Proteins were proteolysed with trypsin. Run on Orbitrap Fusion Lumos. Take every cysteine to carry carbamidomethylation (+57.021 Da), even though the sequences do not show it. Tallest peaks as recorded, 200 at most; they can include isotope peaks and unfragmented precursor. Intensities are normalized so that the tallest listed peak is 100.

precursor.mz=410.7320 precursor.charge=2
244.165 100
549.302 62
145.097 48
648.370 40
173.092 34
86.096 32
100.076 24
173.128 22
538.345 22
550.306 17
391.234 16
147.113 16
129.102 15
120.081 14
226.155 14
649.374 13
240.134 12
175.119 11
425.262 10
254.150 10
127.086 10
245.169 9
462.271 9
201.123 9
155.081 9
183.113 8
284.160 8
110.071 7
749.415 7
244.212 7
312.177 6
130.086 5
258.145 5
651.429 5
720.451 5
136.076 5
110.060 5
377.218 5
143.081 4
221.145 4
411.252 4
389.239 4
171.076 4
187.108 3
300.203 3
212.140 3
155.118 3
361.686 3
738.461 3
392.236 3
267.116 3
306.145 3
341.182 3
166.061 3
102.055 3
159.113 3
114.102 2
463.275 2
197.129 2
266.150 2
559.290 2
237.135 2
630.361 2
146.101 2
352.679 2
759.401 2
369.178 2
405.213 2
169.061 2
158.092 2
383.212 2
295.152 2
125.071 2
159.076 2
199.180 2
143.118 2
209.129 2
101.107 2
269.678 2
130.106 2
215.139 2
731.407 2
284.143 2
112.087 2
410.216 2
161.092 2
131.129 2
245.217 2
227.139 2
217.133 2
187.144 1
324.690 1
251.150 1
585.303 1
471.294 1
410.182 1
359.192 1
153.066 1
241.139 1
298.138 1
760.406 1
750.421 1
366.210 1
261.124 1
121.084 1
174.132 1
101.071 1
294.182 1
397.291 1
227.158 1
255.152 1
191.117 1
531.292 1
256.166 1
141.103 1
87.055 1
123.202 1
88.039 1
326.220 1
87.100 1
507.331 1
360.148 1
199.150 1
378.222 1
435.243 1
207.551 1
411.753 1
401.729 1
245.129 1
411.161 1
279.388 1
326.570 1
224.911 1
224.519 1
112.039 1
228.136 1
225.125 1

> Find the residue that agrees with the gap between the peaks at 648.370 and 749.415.
The residue mass of threonine (T) is 101.048, which matches the gap of 101.045.

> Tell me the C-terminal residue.
Lysine, i.e. K.

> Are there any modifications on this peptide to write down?
Modifications to report: none.

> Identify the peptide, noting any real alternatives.
#1 ATVSAFPK | 99%

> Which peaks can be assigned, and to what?
244.165 [y2], 549.302 [y5], 145.097 [a2], 648.370 [y6], 173.092 [b2], 173.128 [internal TV-CO], 550.306 [y5 M+1], 391.234 [y3], 147.113 [y1], 129.102 [y1-H2O], 120.081 [Imm-F], 226.155 [y2-H2O], 649.374 [y6 M+1], 240.134 [internal VSA-H2O], 254.150 [b3-H2O], 245.169 [y2 M+1], 462.271 [y4], 201.123 [internal TV], 155.081 [b2-H2O], 183.113 [internal TV-H2O], 749.415 [y7], 130.086 [y1-NH3], 258.145 [internal VSA], 187.108 [internal VS], 392.236 [y3 M+1], 306.145 [internal SAF], 341.182 [b4-H2O], 159.113 [internal VS-CO], 463.275 [y4 M+1], 266.150 [y5-H2O(2+)], 559.290 [b6-H2O], 630.361 [y6-H2O], 146.101 [a2 M+1], 405.213 [internal VSAF], 159.076 [internal SA], 101.107 [Imm-K], 130.106 [y1-H2O M+1], 731.407 [y7-H2O], 227.139 [y2-NH3], 217.133 [internal FP-CO], 324.690 [y6(2+)], 359.192 [b4], 241.139 [internal VSA-H2O M+1], 750.421 [y7 M+1], 366.210 [y7-H2O(2+)], 121.084 [Imm-F M+1], 174.132 [internal TV-CO M+1], 227.158 [y2-H2O M+1], 255.152 [b3-H2O M+1], 531.292 [y5-H2O], 401.729 [p-H2O(2+)], 245.129 [internal FP]